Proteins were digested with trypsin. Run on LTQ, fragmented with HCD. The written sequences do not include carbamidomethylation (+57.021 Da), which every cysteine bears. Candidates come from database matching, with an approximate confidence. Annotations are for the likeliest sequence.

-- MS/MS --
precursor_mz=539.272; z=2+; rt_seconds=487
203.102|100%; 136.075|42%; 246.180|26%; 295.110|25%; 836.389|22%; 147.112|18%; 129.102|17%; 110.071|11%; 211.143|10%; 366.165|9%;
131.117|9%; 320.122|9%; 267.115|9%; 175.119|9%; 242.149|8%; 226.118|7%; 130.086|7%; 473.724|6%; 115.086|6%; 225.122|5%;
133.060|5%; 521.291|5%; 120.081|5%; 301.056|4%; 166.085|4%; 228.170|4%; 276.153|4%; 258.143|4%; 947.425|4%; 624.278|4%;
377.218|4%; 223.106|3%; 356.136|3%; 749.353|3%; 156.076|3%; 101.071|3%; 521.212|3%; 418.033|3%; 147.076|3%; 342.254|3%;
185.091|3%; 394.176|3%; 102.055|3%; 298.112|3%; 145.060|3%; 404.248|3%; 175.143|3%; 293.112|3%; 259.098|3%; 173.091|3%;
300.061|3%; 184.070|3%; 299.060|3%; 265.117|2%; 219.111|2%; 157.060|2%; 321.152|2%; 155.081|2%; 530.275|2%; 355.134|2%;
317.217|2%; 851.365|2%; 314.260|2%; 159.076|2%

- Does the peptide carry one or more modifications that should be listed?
  None.

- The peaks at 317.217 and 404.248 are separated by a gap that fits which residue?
  The residue mass of serine (S) is 87.032, which matches the gap of 87.031.

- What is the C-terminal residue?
  Lysine (K).

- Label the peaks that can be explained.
  y1 (147.112) | y3 (317.217) | y4 (404.248) | y7 (749.353) | y8 (836.389) | b2 (242.149) | y1-H2O (129.102) | y1-NH3 (130.086) | y5-NH3++ (258.143) | y9-NH3 (947.425) | y9-H2O++ (473.724) | b2-NH3 (225.122) | imm(Q) (101.071)

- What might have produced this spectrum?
  IQSGCQSGIK
Confidence in the match: 0.99

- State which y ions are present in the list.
  y1, y3, y4, y7 and y8.